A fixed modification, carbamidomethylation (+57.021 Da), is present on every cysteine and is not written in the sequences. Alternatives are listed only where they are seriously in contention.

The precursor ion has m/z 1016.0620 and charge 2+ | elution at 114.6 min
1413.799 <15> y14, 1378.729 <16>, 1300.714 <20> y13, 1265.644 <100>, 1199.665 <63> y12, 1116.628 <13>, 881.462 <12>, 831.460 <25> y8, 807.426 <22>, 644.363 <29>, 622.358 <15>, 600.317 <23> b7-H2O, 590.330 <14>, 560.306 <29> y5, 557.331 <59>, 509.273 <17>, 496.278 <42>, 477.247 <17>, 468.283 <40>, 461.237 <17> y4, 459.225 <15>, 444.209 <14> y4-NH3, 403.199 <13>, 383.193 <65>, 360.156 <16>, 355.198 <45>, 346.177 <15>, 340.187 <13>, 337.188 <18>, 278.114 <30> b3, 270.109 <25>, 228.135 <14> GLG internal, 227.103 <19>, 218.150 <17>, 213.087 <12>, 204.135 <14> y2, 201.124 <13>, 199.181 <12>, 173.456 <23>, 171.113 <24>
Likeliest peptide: GYGLGGILTPTGLGTIVQEGK
Certainty: high
Mass error: +2.3 ppm
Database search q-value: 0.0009
Protein: 3-oxoacid CoA-transferase, A subunit (ctfA, D5RCS0)
Peptide ends: one end was not made by the enzyme
Order taken from the database: G1-G3, L4-I7, P10-L13, G14-I16, Q18-E19, G20-K21

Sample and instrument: The specimen is from Fusobacterium nucleatum subsp. nucleatum ATCC 23726. Conditions of this sample: strain: ATCC 23726; material: cells; genome: NZ_CP028109.1. Proteins were digested with trypsin. MS instrument: Orbitrap Fusion | fragmentation: HCD.